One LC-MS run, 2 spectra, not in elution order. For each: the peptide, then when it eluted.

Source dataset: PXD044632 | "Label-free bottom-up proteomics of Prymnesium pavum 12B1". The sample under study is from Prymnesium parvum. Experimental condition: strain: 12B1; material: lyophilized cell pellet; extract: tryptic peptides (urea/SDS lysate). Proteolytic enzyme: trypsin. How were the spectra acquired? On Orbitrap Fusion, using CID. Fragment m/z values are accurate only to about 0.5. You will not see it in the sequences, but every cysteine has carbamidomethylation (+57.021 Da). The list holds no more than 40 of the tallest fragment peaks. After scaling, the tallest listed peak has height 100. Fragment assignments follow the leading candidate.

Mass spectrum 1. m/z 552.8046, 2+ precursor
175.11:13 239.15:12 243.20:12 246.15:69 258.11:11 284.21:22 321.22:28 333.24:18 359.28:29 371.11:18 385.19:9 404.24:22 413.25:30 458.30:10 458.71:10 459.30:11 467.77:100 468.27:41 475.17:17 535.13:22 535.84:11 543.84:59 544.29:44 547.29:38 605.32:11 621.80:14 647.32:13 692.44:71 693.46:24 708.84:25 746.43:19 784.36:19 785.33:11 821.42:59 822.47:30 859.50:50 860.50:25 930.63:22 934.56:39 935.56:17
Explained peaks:
175.11	y1 +R
246.15	y2 +A
359.28	y3 +I
458.30	y4 +V
605.32	y5 +M[+15.9949]
258.11	b3 +SVA
647.32	b6 +LEM[+15.9949]
746.43	b7 +V
859.50	b8 +I
930.63	b9 +A
543.84	precursor-H2O²⁺
860.50	b8 M+1
Peptide candidates:
1. SVALEM[+15.9949]VIAR: 0.99
Eluted at 59.8 min

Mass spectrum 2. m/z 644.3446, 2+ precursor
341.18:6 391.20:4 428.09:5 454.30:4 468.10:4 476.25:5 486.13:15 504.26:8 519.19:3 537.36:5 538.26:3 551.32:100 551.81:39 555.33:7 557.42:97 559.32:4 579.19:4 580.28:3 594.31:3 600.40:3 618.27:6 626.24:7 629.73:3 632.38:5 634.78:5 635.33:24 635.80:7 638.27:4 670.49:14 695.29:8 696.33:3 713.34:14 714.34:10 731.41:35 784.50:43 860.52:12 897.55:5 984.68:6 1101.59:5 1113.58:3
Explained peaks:
557.42	y5
670.49	y6 +I
784.50	y7 +N
897.55	y8 +I
984.68	y9 +S
391.20	b4
504.26	b5 +I
618.27	b6 +N
731.41	b7 +I
486.13	b5-H2O
713.34	b7-H2O
476.25	a5
635.33	precursor-H2O²⁺
Peptide candidates:
1. SSESINIPATLR: 0.99
Eluted at 73.0 min